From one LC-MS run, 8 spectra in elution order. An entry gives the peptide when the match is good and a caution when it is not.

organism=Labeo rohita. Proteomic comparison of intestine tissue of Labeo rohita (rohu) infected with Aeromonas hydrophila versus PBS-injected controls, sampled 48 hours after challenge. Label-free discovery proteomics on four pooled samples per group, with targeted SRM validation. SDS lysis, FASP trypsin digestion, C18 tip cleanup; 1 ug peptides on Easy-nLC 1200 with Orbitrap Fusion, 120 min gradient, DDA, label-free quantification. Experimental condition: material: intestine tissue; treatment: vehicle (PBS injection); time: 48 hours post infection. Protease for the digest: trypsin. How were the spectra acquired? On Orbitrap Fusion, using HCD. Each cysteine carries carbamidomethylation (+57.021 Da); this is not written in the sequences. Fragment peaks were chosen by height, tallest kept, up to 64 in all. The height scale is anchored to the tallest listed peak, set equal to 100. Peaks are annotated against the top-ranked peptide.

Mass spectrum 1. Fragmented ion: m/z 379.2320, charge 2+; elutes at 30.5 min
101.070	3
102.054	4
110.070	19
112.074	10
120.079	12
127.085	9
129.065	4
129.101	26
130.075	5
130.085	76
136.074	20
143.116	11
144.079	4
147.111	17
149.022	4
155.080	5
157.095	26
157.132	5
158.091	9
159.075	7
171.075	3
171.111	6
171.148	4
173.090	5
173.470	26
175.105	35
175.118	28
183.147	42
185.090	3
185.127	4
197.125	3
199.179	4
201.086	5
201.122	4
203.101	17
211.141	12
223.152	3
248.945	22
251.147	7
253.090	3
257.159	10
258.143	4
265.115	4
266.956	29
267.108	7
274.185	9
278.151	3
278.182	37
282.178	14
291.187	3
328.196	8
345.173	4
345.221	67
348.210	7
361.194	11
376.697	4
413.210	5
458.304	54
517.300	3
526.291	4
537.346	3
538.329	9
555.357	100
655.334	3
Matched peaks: int AV-CO = 143.116 | int IA-CO = 157.132 | y1-NH3 = 158.091 | int AV = 171.111 | a2 = 175.105 | y1 = 175.118 | int PI-CO = 183.147 | b2-H2O = 185.090 | int IA = 185.127 | b2 = 203.101 | int PI = 211.141 | y2-NH3 = 257.159 | y2 = 274.185 | y5(2+) = 278.182 | int PIA = 282.178 | y3-NH3 = 328.196 | y3 = 345.221 | y4 = 458.304 | y5-NH3 = 538.329 | y5 = 555.357
Proposed sequence: TTPIAVR (confident)

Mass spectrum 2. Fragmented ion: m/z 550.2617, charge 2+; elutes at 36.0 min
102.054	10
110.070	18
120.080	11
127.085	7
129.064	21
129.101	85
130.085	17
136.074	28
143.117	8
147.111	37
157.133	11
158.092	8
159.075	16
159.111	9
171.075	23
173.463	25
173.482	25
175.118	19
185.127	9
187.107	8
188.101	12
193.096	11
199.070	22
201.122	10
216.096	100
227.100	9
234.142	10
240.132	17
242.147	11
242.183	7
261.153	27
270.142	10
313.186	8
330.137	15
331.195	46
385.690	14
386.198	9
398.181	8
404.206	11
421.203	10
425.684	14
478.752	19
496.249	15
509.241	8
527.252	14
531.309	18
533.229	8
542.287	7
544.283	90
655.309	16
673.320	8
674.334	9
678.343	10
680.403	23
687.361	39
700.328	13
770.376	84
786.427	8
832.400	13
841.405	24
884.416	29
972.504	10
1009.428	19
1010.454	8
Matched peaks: imm. E = 102.054 | y1-H2O = 129.101 | y1-NH3 = 130.085 | y1 = 147.111 | a2 = 188.101 | b2-NH3 = 199.070 | b2 = 216.096 | y2 = 261.153 | b3 = 330.137 | y6(2+) = 385.690 | int PWN = 398.181 | y4-NH3 = 527.252 | y4 = 544.283 | y5-H2O = 655.309 | y5 = 673.320 | y6 = 770.376 | y7 = 884.416
Proposed sequence: TNNPEPWNK (confident)

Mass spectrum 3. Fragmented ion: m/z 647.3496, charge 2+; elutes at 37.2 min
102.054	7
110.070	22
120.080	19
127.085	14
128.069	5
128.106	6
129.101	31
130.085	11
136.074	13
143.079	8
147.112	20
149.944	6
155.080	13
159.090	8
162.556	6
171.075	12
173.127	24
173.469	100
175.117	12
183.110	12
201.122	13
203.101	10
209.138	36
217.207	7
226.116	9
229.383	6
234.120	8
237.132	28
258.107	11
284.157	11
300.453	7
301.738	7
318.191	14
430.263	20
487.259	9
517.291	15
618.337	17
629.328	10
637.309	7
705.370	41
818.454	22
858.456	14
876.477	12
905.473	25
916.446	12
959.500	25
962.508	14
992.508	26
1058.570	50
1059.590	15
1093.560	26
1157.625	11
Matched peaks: y1-H2O = 129.101 | y1-NH3 = 130.085 | y1 = 147.112 | a2 = 173.127 | b2-H2O = 183.110 | b2 = 201.122 | b3-H2O = 284.157 | y4 = 430.263 | y5 = 517.291 | y6 = 618.337 | y7 = 705.370 | y8 = 818.454 | y9 = 905.473 | y10 = 992.508 | y11 = 1093.560
Proposed sequence: VTTSSLSTSPSVK (confident)

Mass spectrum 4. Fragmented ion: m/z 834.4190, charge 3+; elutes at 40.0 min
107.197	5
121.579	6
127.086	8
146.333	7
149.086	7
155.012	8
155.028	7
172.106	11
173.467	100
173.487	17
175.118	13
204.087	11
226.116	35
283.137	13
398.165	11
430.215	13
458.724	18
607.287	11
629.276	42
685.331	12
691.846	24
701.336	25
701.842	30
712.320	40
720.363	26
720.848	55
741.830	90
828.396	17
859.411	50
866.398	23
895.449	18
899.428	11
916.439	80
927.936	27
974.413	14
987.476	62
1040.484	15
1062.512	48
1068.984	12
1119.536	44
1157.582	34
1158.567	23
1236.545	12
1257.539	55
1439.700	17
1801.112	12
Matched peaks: y3-NH3(2+) = 172.106 | y1 = 175.118 | int PQ = 226.116 | b7-H2O(2+) = 283.137 | b5 = 398.165 | y8(2+) = 430.215 | y9(2+) = 458.724 | y14(2+) = 691.846 | b16(2+) = 701.336 | b16(2+) M+1 = 701.842 | b8 = 712.320 | y15(2+) = 720.363 | p-H2O(3+) = 828.396 | y8 = 859.411 | b10 = 866.398 | y19(2+) = 895.449 | y9-NH3 = 899.428 | y9 = 916.439 | y10 = 987.476 | b12 = 1062.512 | b13 = 1119.536 | y12 = 1157.582 | y15 = 1439.700
Proposed sequence: GDAGPKGEPGPVGPQGLAGPSGEEGKR (probable)

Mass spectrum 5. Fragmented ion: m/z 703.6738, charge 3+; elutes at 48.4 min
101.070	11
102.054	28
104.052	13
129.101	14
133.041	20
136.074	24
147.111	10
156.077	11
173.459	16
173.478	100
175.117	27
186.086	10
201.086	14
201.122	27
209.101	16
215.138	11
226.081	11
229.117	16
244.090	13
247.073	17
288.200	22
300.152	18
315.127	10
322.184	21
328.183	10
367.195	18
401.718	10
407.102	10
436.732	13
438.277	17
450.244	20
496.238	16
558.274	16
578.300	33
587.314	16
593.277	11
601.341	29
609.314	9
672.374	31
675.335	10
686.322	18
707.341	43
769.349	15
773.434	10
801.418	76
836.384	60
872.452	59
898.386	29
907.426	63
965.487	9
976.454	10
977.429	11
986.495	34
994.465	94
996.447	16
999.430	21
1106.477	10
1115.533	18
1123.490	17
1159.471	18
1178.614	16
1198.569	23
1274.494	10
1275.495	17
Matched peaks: imm. Q = 101.070 | imm. E = 102.054 | imm. Y = 136.074 | y1 = 175.117 | int AN = 186.086 | int AE = 201.086 | int NE-H2O = 226.081 | int NE = 244.090 | int EAN = 315.127 | y2 = 322.184 | b6-NH3(2+) = 328.183 | b8(2+) = 436.732 | b4 = 438.277 | y3 = 450.244 | b10(2+) = 558.274 | y4 = 578.300 | b11-NH3(2+) = 593.277 | b5 = 601.341 | b6 = 672.374 | y5 = 707.341 | b7 = 801.418 | y6 = 836.384 | b8 = 872.452 | y7 = 907.426 | y8-NH3 = 977.429 | b9 = 986.495 | y9-NH3 = 1106.477 | b10 = 1115.533 | y9 = 1123.490
Proposed sequence: RPLAYAEANESAEEQQFR (confident)

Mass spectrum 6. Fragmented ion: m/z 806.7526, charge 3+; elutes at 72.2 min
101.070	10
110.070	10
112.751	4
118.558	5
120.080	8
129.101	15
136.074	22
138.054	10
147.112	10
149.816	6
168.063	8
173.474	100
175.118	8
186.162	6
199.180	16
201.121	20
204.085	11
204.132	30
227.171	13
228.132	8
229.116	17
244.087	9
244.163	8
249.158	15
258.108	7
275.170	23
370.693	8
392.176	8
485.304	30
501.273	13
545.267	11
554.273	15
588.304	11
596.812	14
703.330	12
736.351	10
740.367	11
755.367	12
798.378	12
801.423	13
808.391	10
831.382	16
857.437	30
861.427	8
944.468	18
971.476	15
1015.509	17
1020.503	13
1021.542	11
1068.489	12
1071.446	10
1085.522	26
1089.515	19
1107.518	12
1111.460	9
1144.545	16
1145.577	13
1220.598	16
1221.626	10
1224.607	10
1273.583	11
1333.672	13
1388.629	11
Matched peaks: imm. H = 110.070 | y1-H2O = 129.101 | y1 = 147.112 | a2 = 201.121 | y2 = 204.132 | b2 = 229.116 | int GAE = 258.108 | y3 = 275.170 | y5 = 485.304 | b11-H2O(2+) = 545.267 | b11(2+) = 554.273 | b7 = 736.351 | y9 = 857.437 | y10 = 971.476 | b10 = 1020.503 | y11-NH3 = 1068.489 | y11 = 1085.522 | b11-H2O = 1089.515 | b11 = 1107.518 | y23-NH3(2+) = 1144.545
Proposed sequence: LDGAEIHIGNSLLNNGNSNPLAGK (probable)

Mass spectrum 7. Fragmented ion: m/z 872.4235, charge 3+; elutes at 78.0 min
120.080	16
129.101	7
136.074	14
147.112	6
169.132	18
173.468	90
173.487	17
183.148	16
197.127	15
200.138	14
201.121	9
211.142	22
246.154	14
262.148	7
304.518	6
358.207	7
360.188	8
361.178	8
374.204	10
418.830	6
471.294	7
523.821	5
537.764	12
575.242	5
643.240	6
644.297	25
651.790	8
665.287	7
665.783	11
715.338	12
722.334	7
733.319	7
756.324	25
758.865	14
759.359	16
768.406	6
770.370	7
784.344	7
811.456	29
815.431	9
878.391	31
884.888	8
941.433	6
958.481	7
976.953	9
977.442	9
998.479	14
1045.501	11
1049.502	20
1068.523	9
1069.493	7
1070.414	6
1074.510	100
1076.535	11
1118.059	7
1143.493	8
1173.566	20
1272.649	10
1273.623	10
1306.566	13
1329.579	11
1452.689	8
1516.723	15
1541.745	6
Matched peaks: imm. F = 120.080 | imm. Y = 136.074 | y2 = 246.154 | int PVY = 360.188 | y3 = 361.178 | int PYL = 374.204 | y10(2+) = 537.764 | b10-NH3(2+) = 575.242 | b5 = 643.240 | y6 = 644.297 | b11(2+) = 665.287 | y7 = 715.338 | b6 = 756.324 | y8 = 878.391 | y9 = 977.442 | y10 = 1074.510 | y11 = 1173.566 | b11 = 1329.579
Proposed sequence: FNDEHIPESPYLVPVYAPADDAR (probable)

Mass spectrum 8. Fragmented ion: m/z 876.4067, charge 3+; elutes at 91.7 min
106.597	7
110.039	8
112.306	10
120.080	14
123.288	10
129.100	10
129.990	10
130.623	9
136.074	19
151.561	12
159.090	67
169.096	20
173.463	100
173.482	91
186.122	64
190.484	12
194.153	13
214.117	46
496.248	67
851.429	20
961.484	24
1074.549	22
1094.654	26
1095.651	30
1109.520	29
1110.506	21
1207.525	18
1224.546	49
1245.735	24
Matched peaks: imm. F = 120.080 | imm. W = 159.090 | a2 = 186.122 | b2 = 214.117 | y4 = 496.248 | y7 = 851.429 | y10 = 1109.520 | y21(2+) = 1207.525 | y11 = 1224.546
Proposed sequence: NVVNGQAFSNWWDNGSNQISFSR (possible)